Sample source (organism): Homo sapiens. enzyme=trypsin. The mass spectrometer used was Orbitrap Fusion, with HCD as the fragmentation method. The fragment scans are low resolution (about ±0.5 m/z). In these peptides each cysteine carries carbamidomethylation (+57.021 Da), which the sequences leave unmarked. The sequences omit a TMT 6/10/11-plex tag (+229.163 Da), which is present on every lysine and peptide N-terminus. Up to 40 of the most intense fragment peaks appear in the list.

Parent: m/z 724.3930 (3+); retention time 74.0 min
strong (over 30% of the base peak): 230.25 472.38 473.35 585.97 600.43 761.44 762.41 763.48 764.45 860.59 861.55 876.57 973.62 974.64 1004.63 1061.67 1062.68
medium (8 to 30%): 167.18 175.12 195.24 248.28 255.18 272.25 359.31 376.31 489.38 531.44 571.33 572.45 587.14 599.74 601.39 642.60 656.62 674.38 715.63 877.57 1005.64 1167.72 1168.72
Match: ELQYLQGHLVSSDLSPR (confidence 0.99)
Modifications: only the fixed ones
Chemical formula: C93[13C]4H156N25[15N]O30
Precursor mass error: -0.6 ppm
Share of listed intensity explained: 68%
Cleavages seen: 11 of 16
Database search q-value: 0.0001
Taxon: Homo sapiens
Neutral mass: 2170.157 Da
Residues the ladder does not order: E1-Q3, S12-S15
Fragment matches: 175.12 -> y1, 255.18 -> y2-NH3, 272.25 -> y2, 359.31 -> y3 or b1, 472.38 -> y4 or b2, 531.44 -> b7++, 600.43 -> b3, 601.39 -> b3 M+1, 656.62 -> b9++, 674.38 -> y6, 761.44 -> y7, 763.48 -> b4, 764.45 -> b4 M+1, 860.59 -> y8, 861.55 -> y8 M+1, 876.57 -> b5, 877.57 -> b5 M+1, 973.62 -> y9, 1004.63 -> b6, 1005.64 -> b6 M+1, 1061.67 -> b7, 1062.68 -> b7 M+1, 1167.72 -> y11